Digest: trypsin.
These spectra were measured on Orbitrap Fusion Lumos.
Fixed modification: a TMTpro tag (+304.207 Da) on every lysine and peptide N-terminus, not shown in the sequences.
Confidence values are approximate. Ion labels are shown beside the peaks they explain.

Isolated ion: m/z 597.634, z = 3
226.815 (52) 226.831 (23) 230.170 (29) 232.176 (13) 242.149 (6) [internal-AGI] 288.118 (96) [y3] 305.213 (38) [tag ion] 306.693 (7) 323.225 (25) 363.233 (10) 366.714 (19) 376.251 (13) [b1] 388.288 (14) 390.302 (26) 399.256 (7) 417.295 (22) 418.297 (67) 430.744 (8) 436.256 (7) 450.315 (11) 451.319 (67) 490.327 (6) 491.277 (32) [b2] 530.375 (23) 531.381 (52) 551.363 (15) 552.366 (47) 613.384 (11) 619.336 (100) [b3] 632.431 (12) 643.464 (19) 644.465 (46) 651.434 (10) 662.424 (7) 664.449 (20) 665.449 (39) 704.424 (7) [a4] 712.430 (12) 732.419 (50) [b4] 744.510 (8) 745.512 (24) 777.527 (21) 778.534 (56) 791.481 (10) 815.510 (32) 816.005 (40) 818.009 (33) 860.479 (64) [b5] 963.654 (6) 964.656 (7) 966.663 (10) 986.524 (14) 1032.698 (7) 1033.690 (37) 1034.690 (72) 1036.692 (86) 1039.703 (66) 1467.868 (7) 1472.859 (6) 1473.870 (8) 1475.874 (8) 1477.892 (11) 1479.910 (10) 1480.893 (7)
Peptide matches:
1) ADQIQWSAGIEPGD (confidence 0.90)
Chemical formula: C72[13C]7H120N18[15N]2O27
Monoisotopic mass: 1789.8807 Da
Intensity explained: 24%
Termini: one end was not made by the enzyme
Order not fixed by the main ion series: W6-E11, P12-D14